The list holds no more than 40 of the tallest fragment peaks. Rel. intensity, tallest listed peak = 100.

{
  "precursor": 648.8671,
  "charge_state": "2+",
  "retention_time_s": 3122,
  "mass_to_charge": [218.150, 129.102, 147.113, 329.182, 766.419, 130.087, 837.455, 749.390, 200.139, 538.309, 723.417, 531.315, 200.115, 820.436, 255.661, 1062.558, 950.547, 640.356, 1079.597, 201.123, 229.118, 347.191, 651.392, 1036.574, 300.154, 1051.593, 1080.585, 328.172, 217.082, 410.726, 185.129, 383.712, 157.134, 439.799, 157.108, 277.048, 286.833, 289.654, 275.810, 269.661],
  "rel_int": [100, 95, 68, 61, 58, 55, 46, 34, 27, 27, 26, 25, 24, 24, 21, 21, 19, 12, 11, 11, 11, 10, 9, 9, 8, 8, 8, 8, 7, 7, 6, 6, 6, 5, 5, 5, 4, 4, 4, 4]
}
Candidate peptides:
1. [Carbamyl]-RQPILDAIEAK [fairly confident, 85%]
Mass error: -0.1 ppm
Explained intensity: 89%
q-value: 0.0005
Protein: Serine/threonine-protein kinase 4 (STK4, Q13043)
Protein positions: 470-480
Residues whose order the peaks leave open: P3-I4
Assignments: y1+ = 147.113, y2+ = 218.150, y3+ = 347.191, y5+ = 531.315, b1+ = 200.115, b2+ = 328.172, b4+ = 538.309, b5+ = 651.392, b6+ = 766.419, b6++ = 383.712, b7+ = 837.455, b8+ = 950.547, b9+ = 1079.597, y1-H2O+ = 129.102, y1-NH3+ = 130.087, y2-H2O+ = 200.139, y2-NH3+ = 201.123, y3-H2O+ = 329.182, y10-NH3+ = 1080.585, b6-NH3+ = 749.390, b7-NH3+ = 820.436, b9-NH3+ = 1062.558, a9+ = 1051.593, prec-NH3++ = 640.356, internal AI-CO = 157.134, internal AI = 185.129, internal LD = 229.118, internal LDA = 300.154

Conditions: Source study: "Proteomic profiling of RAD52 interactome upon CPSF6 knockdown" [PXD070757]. organism=Homo sapiens. Sample conditions: strain: HEK293T; material: cells; treatment: RAD52-FLAG bait; extract: anti-FLAG immunoprecipitation. Digested with trypsin. Acquired on Q Exactive with HCD.